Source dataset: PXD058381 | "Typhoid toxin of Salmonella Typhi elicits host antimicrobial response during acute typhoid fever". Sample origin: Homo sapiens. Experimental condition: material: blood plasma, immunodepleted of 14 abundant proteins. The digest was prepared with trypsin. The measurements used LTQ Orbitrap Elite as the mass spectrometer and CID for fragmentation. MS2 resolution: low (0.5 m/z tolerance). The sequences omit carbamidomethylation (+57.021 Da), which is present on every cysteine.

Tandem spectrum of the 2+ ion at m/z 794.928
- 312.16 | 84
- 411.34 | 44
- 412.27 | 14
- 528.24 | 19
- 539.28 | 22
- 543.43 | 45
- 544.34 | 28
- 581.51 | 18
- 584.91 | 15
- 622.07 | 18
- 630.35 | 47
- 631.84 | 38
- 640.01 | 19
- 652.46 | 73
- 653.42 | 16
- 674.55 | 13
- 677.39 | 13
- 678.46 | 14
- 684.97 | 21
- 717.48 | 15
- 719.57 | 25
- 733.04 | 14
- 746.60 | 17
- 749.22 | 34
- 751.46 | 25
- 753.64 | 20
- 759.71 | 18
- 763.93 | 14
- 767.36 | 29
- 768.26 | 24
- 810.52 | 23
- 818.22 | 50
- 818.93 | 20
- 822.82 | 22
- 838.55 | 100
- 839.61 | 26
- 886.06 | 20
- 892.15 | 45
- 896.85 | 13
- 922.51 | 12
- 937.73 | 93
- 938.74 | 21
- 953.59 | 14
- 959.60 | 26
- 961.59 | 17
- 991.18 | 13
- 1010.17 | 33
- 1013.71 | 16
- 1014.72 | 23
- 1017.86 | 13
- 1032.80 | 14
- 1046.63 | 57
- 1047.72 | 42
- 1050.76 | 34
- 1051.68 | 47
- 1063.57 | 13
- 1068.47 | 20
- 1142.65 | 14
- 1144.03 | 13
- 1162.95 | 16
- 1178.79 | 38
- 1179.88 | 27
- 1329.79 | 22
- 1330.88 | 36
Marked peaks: [(543.43, "y4+"), (630.35, "y5+ +S"), (838.55, "y7+ +AH"), (937.73, "y8+ +V"), (1050.76, "y9+ +L"), (1178.79, "y10+ +Q"), (312.16, "b3+ +[Formyl]-GPE"), (411.34, "b4+ +V"), (539.28, "b5+ +Q"), (652.46, "b6+ +L"), (751.46, "b7+ +V"), (959.60, "b9+ +AH"), (1046.63, "b10+ +S"), (1329.79, "b12+ +PW"), (412.27, "b4+ M+1"), (653.42, "b6+ M+1"), (839.61, "y7+ M+1"), (938.74, "y8+ M+1"), (1047.72, "b10+ M+1"), (1179.88, "y10+ M+1")]
Match: [Formyl]-GPEVQLVAHSPWLK
Probability: 0.90
Modifications: formylation on the N-terminus
Calculated monoisotopic mass: 1587.8409 Da
Order not fixed by the main ion series: G1-E3, A8-H9, P11-W12, L13-K14